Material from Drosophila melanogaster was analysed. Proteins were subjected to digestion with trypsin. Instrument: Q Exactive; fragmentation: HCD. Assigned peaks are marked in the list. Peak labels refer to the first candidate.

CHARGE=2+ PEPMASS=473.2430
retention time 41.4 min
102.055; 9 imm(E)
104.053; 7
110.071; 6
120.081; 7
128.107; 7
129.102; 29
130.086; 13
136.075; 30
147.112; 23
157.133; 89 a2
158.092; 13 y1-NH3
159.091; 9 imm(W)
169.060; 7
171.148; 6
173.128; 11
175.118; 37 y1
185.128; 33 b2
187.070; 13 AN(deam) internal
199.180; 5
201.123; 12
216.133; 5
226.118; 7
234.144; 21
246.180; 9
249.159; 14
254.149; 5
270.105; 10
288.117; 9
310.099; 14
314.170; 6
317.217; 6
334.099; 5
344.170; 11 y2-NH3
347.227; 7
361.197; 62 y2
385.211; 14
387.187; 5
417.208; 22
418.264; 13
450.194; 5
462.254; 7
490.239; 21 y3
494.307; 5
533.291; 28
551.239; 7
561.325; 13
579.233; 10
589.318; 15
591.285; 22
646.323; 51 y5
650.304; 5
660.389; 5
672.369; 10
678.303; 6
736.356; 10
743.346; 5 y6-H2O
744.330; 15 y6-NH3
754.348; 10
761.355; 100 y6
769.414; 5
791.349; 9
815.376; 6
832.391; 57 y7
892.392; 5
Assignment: LAN(deam)GVEWR [firm]
Precursor error: -0.1 ppm
Share of listed intensity explained: 50%
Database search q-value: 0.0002
Source protein: Eukaryotic translation initiation factor 3 subunit D-1 (eIF3d1, Q9VCK0)
Residues: 410-417